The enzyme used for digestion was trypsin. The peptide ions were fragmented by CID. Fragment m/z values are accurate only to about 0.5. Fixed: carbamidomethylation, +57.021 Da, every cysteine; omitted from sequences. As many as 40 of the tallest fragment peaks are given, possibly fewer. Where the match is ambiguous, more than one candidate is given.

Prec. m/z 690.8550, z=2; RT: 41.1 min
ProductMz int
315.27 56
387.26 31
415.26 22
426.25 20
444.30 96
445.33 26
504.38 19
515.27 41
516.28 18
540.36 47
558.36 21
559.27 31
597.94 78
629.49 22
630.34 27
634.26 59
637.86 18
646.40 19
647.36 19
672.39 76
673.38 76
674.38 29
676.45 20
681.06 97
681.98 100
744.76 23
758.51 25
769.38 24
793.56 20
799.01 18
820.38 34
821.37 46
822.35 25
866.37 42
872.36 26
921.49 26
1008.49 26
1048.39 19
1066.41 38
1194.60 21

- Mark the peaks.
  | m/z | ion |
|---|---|
| 315.27 | y3 |
| 515.27 | y5 |
| 516.28 | y5 isotope |
| 540.36 | y10++ |
| 597.94 | y11++ |
| 630.34 | y6 |
| 681.98 | precursor-H2O++ |
| 758.51 | y7 |
| 866.37 | b8 |
| 921.49 | y8 |
| 1008.49 | y9 |
| 1048.39 | b10-H2O |
| 1066.41 | b10 |
| 1194.60 | y11 |

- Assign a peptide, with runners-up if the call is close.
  {"SVDASYKDSLPAK": 0.99}

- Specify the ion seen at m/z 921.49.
  m/z 921.49 is labelled y8, which refers to the last 8 residues (YKDSLPAK), charge 1+.

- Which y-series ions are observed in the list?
  y3, y5, y6, y7, y8, y9, y10 and y11.

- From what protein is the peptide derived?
  Cytochrome c oxidase subunit 6A1, mitochondrial (CGI_10008574, K1QFF1), residues 22 to 34; number of other genes with the same peptide: 1.

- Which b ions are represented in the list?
  b8 and b10.